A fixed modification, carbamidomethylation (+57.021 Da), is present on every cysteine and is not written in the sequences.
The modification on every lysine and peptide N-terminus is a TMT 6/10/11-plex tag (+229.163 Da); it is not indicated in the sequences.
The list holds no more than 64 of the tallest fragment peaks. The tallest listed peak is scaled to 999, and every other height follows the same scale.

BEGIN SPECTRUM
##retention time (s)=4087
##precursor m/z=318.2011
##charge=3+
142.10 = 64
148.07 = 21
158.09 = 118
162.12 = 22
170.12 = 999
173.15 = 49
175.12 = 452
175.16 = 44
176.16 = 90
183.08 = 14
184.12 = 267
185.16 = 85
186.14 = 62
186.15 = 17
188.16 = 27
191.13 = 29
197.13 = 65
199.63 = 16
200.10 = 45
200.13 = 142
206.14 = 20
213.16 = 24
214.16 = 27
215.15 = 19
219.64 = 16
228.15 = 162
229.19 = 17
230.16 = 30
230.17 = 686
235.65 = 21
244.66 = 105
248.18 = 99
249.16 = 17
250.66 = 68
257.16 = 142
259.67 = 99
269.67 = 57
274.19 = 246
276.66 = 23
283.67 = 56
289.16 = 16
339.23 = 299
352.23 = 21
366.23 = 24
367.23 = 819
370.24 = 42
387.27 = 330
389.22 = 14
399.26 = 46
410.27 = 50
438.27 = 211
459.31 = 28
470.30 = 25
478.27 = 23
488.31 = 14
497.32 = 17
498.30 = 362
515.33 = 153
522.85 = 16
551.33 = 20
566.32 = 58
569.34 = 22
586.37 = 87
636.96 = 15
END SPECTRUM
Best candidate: HAGAVIR (65%); HAGAIVR (10%)
Observed mass: 951.581 Da
Interpreted peaks for the leading candidate: 367.23 -> b1, 230.17 -> cleaved tag, 175.12 -> y1, 498.30 -> y5-NH3, 387.27 -> y3, 339.23 -> a1, 184.12 -> b1^2+, 438.27 -> b2, 515.33 -> y5, 158.09 -> y1-NH3, 586.37 -> y6, 185.16 -> internal VI-CO, 566.32 -> b4, 283.67 -> b4^2+, 410.27 -> a2, 200.10 -> internal AGA, 370.24 -> y3-NH3, 213.16 -> internal VI, 569.34 -> y6-NH3, 219.64 -> b2^2+

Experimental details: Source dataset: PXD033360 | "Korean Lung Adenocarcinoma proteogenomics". This one is from Homo sapiens. Digestion of the proteins employed trypsin. The mass spectrometer used was Q Exactive, with HCD as the fragmentation method.